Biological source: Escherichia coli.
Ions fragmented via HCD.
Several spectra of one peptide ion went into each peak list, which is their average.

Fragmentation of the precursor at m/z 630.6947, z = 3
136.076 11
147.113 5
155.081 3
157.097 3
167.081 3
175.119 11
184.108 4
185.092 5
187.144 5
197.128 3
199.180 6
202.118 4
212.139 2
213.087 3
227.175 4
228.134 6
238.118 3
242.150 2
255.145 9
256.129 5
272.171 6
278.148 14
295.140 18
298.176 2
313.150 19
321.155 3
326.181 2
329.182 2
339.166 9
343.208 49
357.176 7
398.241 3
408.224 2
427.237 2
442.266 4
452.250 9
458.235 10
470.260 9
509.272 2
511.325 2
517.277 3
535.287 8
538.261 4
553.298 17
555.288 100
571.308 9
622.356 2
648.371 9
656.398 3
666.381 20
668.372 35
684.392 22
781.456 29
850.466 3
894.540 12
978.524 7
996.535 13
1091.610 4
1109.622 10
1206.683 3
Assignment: PGTTITIPSQLLLPDAPR, 99%
Formula: C85H144N22O26 | Protein: Probable L,D-transpeptidase YnhG (ynhG, P76193) | Stretches of unproven order: P1-G2, P8-Q10
Fragment assignments: 155.081 (b2) | 157.097 (internal PS-28) | 167.081 (internal PS-18) | 175.119 (y1) | 185.092 (internal PS) | 199.180 (internal LL-28) | 213.087 (internal PD) | 227.175 (internal LL) | 228.134 (a3) | 238.118 (b3-18) | 242.150 (internal QL) | 255.145 (y2-17) | 256.129 (b3) | 272.171 (y2) | 278.148 (y5^2) | 295.140 (internal PSQ-18) | 298.176 (internal IPS) | 313.150 (internal PSQ) | 326.181 (y3-17) | 329.182 (a4) | 339.166 (b4-18) | 343.208 (y3) | 357.176 (b4) | 442.266 (a5) | 452.250 (b5-18) | 458.235 (y4) | 470.260 (b5) | 538.261 (y5-17) | 553.298 (b6-18) | 555.288 (y5) | 571.308 (b6) | 656.398 (a7) | 666.381 (b7-18) | 668.372 (y6) | 684.392 (b7) | 850.466 (b9-18) | 894.540 (y8) | 978.524 (b10-18) | 996.535 (b10) | 1091.610 (b11-18) | 1109.622 (b11) | 1206.683 (y11)